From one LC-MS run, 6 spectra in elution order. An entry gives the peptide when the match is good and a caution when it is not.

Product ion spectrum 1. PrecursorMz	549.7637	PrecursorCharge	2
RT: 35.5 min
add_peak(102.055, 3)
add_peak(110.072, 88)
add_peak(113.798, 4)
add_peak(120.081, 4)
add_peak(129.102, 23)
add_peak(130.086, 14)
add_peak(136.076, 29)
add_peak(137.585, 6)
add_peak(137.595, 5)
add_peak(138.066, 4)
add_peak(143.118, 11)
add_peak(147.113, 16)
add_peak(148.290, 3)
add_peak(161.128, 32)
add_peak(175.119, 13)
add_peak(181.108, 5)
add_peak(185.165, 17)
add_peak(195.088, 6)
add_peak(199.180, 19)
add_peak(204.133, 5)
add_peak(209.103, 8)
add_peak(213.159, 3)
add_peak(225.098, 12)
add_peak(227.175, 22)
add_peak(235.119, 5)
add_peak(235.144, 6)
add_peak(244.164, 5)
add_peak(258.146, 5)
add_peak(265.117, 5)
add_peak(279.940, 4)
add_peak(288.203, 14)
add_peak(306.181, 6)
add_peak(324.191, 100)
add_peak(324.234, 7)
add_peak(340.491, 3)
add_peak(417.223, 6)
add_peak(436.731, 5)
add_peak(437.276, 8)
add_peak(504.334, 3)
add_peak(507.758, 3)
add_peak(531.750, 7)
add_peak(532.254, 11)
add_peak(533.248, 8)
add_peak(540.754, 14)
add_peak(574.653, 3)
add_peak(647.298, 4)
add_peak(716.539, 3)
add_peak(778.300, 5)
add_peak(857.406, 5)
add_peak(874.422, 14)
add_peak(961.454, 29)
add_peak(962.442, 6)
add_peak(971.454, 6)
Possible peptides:
1. HSNIDDEIR, 0.90
Chemical formula: C44H71N15O18; Theoretical neutral mass: 1097.5102 Da; Mass error: +2.5 ppm
Labelled peaks: y1 (175.119), y2 (288.203), y5 (647.298), y7 (874.422), y8 (961.454), b2 (225.098), y7-NH3 (857.406), prec-H2O^2 (540.754), imm E (102.055), imm H (110.072)

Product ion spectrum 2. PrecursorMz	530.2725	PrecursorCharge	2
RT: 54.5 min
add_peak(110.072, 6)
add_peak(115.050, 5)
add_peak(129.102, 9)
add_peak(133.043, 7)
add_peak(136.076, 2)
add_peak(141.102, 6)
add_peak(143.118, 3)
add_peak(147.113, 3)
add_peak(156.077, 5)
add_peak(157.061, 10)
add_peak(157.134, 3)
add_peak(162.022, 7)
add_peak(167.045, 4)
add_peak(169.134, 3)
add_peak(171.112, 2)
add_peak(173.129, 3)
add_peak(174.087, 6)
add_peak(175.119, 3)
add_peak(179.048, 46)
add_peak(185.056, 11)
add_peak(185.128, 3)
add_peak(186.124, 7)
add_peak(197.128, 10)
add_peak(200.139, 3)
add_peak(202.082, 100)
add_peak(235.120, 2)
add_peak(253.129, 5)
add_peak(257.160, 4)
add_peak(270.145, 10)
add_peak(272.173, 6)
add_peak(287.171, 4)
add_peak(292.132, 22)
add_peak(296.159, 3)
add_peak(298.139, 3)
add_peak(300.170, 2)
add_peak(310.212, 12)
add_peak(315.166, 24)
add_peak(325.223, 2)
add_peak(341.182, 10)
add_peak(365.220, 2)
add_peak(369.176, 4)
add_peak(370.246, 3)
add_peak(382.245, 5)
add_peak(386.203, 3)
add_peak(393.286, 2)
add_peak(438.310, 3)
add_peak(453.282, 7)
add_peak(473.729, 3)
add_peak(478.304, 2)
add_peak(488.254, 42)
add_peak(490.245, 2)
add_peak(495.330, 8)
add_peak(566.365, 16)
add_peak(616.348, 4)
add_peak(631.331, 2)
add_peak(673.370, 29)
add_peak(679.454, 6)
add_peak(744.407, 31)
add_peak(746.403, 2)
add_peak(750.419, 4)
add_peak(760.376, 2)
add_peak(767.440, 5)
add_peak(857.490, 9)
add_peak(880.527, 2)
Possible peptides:
1. IWEHLQPH, 0.60
2. something else, 0.40
Labelled peaks: y1 (156.077), y2 (253.129), y5 (631.331), y6 (760.376), y7^2 (473.729), b2 (300.170), y2-H2O (235.120), a2 (272.173), imm H (110.072)

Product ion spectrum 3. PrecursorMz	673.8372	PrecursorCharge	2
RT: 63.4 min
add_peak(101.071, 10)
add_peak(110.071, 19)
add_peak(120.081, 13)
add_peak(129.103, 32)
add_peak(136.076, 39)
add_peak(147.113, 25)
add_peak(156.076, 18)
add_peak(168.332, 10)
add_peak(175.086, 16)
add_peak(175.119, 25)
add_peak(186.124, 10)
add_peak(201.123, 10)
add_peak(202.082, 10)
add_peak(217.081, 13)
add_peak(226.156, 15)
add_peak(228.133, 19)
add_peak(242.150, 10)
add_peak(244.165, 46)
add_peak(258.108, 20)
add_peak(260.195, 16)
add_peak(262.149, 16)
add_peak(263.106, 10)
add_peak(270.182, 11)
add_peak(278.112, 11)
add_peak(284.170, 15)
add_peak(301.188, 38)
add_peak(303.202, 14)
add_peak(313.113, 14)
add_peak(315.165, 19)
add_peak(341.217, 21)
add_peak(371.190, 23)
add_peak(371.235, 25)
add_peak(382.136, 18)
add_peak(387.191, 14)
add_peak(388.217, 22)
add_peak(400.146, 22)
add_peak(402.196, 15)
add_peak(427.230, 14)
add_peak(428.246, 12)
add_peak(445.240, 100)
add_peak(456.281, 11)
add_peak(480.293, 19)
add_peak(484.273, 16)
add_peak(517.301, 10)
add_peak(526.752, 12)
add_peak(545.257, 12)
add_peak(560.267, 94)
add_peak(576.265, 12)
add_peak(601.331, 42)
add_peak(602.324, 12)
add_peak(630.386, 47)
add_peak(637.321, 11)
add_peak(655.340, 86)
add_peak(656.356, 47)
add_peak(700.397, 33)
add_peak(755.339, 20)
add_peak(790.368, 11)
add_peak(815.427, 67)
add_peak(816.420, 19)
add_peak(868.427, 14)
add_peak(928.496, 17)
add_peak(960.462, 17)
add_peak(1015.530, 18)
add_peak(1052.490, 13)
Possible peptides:
1. ESNSLDVTEPVR at M+1, 0.99
Chemical formula: C55H92N16O23; Theoretical neutral mass: 1344.6521 Da
Labelled peaks: y1 (175.119), y3 (371.235), y5 (601.331), y6 (700.397), y7 (815.427), y8 (928.496), y9 (1015.530), b2 (217.081), b3-H2O (313.113), b4-H2O (400.146)

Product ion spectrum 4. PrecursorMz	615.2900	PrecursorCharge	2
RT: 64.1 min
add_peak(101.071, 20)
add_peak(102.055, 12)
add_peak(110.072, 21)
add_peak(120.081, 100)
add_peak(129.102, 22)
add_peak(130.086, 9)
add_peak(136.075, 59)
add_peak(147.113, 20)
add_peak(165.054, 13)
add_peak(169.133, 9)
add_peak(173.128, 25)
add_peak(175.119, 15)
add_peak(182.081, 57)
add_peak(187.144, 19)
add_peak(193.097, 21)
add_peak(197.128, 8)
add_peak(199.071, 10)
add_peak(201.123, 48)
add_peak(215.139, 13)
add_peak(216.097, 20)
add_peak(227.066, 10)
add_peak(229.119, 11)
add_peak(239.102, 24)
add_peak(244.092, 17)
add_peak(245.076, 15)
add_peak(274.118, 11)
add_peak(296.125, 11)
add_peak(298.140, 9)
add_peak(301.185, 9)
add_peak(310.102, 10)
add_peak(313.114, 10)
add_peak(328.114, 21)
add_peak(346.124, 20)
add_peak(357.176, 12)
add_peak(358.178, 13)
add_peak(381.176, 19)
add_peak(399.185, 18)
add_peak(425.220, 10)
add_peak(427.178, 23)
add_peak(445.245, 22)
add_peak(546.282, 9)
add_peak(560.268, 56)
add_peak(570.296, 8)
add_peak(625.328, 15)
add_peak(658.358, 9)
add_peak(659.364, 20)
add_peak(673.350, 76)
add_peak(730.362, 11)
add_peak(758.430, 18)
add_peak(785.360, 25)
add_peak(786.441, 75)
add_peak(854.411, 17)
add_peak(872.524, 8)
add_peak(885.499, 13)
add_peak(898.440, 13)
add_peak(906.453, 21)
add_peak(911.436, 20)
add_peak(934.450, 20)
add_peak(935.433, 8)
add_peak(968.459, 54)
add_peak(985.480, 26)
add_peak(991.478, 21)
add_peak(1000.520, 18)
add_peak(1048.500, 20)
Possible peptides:
1. NESLC(cam)SIYSR at M+1, 0.99
Chemical formula: C50H81N15O19S; Theoretical neutral mass: 1227.5554 Da
Labelled peaks: y1 (175.119), y3 (425.220), y5 (625.328), y6 (785.360), y7 (898.440), y8 (985.480), b2 (244.092), y8-NH3 (968.459), b2-NH3 (227.066), b3-H2O (313.114), b4-NH3 (427.178), a2 (216.097), imm E (102.055), imm Y (136.075)

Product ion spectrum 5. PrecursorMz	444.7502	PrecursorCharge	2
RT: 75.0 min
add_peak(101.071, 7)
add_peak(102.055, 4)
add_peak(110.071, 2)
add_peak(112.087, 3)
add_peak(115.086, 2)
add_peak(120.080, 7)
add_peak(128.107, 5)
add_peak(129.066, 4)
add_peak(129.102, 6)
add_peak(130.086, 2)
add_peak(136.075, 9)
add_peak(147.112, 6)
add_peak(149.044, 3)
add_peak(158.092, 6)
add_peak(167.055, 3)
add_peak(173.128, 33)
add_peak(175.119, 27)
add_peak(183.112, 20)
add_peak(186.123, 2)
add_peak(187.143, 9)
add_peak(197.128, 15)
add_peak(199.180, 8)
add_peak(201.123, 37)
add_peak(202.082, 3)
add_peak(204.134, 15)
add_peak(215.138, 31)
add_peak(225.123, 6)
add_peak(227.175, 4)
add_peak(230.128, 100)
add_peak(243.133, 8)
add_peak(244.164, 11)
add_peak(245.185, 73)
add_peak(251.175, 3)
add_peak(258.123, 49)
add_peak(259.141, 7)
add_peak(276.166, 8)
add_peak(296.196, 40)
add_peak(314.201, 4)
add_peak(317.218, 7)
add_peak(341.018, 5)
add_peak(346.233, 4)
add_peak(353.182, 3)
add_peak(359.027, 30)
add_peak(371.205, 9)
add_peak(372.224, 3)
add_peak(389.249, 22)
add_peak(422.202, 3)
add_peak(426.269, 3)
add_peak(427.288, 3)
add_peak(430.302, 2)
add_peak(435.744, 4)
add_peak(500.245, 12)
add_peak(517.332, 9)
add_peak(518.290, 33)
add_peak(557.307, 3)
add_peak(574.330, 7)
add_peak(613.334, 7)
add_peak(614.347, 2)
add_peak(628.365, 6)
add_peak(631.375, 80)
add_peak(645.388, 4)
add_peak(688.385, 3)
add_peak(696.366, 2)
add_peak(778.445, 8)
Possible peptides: no peptide assigned

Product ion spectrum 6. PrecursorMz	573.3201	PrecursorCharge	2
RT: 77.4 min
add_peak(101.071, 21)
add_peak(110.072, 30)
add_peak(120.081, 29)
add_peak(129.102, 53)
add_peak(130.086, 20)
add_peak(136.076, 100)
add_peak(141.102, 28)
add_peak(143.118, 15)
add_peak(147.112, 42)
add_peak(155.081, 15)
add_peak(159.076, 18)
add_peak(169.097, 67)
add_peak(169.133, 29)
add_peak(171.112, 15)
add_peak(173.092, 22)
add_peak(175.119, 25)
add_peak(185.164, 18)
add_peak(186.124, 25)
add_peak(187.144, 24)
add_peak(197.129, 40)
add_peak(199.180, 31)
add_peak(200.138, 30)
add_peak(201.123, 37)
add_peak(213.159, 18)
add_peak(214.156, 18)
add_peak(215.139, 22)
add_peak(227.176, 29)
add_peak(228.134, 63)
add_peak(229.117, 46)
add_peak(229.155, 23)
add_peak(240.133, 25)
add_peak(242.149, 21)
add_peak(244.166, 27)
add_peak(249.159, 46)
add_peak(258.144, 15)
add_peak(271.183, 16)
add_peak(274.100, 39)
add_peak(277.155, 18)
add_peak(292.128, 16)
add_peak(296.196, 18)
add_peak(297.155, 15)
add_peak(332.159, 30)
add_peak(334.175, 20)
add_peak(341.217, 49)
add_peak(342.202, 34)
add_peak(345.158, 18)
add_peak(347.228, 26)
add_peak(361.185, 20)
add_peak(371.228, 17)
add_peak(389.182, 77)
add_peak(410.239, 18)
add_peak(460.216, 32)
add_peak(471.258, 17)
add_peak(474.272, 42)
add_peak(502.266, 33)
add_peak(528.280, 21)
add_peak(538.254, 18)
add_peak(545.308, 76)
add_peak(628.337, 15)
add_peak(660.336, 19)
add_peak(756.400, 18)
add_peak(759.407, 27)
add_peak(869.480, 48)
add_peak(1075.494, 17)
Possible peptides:
1. YIGPAGLVAER, 0.55
2. something else, 0.45
Labelled peaks: y1 (175.119), y4 (474.272), y9 (869.480), b2 (277.155), b3 (334.175), b5 (502.266), a2 (249.159), imm Y (136.076)

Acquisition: enzyme=trypsin. Tandem mass spectra were obtained by HCD.